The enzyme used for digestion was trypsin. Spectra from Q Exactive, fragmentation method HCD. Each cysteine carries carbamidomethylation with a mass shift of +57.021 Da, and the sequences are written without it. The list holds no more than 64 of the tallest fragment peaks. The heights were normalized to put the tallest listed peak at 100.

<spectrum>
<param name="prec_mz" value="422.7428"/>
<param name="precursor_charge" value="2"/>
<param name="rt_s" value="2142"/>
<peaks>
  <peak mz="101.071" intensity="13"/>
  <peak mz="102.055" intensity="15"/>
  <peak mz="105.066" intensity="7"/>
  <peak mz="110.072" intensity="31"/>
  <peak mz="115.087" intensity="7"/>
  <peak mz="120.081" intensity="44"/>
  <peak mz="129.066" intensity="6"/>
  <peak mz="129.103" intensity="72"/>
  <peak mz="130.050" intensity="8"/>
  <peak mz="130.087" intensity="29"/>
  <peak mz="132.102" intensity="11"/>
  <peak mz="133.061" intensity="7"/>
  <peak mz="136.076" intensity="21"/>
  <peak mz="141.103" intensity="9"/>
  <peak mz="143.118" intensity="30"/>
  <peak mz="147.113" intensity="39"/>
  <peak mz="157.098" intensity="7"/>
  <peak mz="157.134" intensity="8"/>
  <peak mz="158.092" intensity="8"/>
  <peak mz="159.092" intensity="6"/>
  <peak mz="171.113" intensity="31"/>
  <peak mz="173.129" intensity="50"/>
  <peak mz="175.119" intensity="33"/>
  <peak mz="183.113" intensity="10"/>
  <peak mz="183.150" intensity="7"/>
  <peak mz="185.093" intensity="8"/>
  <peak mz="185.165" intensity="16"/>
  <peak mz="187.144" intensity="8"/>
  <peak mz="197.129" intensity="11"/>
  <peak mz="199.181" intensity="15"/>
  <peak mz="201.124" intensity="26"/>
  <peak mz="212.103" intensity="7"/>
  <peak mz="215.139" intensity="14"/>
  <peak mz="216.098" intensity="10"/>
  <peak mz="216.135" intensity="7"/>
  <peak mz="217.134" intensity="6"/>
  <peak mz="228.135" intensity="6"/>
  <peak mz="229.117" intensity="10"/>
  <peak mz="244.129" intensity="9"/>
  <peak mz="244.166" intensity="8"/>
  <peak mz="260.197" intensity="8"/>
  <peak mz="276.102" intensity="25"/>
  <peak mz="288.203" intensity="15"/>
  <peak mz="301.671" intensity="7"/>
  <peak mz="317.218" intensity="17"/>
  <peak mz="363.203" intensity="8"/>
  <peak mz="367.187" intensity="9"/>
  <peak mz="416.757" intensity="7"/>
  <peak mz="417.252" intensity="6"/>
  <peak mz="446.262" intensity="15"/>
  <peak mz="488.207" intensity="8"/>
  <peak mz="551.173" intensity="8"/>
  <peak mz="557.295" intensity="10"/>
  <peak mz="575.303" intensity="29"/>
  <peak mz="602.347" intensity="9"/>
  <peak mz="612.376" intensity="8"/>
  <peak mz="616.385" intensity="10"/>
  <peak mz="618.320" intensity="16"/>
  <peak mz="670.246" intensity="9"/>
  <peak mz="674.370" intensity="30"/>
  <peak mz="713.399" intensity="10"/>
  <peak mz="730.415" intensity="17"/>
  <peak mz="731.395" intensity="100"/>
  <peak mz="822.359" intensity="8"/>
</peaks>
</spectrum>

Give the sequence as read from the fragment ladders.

The precursor m/z of 422.7428 at charge 2+ translates to a neutral mass of 843.471 Da.

The y series is read from the C-terminus and starts from water plus a proton (19.018):
y1 147.113: +128.095 = K
y2 260.197: +113.084 = L/I
y3 317.218: +57.021 = G
y4 446.262: +129.044 = E
y5 575.303: +129.041 = E
y6 674.370: +99.067 = V
y7 731.395: +57.025 = G
Spacing between the final y ion and MH+: 113.08 = L/I

This spectrum was matched to LGVEEGLK, which has a computed mass of 843.470 Da. These steps cannot tell L from I.

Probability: 0.99
Assigned peaks: immonium E (102.055), y1-H2O (129.103), y1-NH3 (130.087), a2 (143.118), y1 (147.113), b2 (171.113), y2 (260.197), y3 (317.218), y4 (446.262), y5-H2O (557.295), y5 (575.303), y6 (674.370), y7 (731.395)